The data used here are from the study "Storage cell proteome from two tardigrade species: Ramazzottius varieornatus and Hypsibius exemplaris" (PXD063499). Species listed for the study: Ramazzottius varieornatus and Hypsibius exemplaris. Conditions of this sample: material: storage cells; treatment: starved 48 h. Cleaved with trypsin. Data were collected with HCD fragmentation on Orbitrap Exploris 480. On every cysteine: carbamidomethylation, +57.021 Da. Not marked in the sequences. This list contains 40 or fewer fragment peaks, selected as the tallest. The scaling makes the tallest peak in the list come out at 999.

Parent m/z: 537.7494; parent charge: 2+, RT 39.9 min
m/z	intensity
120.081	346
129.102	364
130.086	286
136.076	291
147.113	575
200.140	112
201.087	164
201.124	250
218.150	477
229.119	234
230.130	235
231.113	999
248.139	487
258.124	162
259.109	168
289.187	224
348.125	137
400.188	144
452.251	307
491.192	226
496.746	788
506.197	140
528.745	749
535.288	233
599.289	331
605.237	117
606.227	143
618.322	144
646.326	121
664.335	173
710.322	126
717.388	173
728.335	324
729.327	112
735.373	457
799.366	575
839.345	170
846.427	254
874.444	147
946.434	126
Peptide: QFAEM[+15.9949]YAAK
Probability correct: 99%
Modified residues: oxidation on M5; Calculated monoisotopic mass: 1073.4852 Da; Precursor error: -0.9 ppm; Matched intensity: 69%; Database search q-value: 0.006; Observed mass: 1073.484 Da
Explained peaks:
120.081	346	imm F
129.102	364	y1-H2O
130.086	286	y1-NH3
136.076	291	imm Y
147.113	575	y1
200.140	112	y2-H2O
201.087	164	AE internal
201.124	250	y2-NH3
218.150	477	y2
229.119	234	none
230.130	235	none
231.113	999	none
248.139	487	a2
258.124	162	b2-H2O
259.109	168	b2-NH3
289.187	224	y3
348.125	137	AEM[+15.9949] internal
400.188	144	y7++
452.251	307	y4
491.192	226	none
496.746	788	none
506.197	140	none
528.745	749	precursor-H2O++
535.288	233	y5-CH4SO
599.289	331	y5
605.237	117	b5-H2O
606.227	143	b5-NH3
618.322	144	none
646.326	121	none
664.335	173	y6-CH4SO
710.322	126	y6-H2O
717.388	173	none
728.335	324	y6
729.327	112	none
735.373	457	y7-CH4SO
799.366	575	y7
839.345	170	b7-H2O
846.427	254	none
874.444	147	none
946.434	126	y8